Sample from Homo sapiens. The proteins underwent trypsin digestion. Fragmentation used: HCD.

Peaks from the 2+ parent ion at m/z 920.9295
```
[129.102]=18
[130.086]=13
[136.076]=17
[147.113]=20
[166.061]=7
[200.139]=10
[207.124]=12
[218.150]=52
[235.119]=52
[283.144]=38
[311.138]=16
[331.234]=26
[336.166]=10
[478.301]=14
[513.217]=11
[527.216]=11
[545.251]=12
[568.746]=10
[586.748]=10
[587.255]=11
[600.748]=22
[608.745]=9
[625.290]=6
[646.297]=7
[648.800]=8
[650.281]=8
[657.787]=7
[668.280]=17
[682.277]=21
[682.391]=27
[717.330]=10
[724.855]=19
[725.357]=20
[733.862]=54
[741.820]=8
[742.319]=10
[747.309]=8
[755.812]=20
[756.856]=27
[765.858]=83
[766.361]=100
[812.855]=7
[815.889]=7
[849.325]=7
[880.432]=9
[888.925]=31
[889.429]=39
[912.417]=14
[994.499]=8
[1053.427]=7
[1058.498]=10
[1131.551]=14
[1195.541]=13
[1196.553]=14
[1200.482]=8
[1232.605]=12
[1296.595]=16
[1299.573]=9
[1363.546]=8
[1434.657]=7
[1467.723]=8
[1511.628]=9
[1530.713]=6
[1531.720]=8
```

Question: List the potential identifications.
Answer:
1) FYPHTHNM[+15.9949]DGFFIAK, 0.99

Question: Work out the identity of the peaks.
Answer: 129.102 -> y1-H2O, 130.086 -> y1-NH3, 136.076 -> immonium Y, 147.113 -> y1, 200.139 -> y2-H2O, 207.124 -> internal-PH-CO, 218.150 -> y2, 235.119 -> internal-PH, 283.144 -> a2, 311.138 -> b2, 331.234 -> y3, 336.166 -> internal-PHT, 478.301 -> y4, 545.251 -> b4, 608.745 -> b10++, 646.297 -> b5, 648.800 -> y11++, 682.277 -> b11++, 682.391 -> y6, 717.330 -> y12++, 733.862 -> y13-CH4SO++, 755.812 -> b12++, 756.856 -> y13-H2O++, 765.858 -> y13++, 766.361 -> y13++ 13C, 888.925 -> precursor-CH4SO++, 889.429 -> precursor-CH4SO++ 13C, 912.417 -> precursor-NH3++, 994.499 -> y9-CH4SO, 1058.498 -> y9, 1131.551 -> y10-CH4SO, 1195.541 -> y10, 1196.553 -> y10 13C, 1232.605 -> y11-CH4SO, 1296.595 -> y11, 1363.546 -> b11, 1530.713 -> y13, 1531.720 -> y13 13C

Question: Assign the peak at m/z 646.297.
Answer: The m/z 646.297 peak is b5, meaning the first 5 residues (FYPHT), charge 1+.

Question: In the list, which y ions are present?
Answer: y1, y2, y3, y4, y6, y9, y10, y11, y12 and y13.

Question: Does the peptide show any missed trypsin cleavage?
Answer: Missed sites: 0.

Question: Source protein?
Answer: 28S rRNA (cytosine(4447)-C(5))-methyltransferase (NOP2, P46087), residues 569 to 583.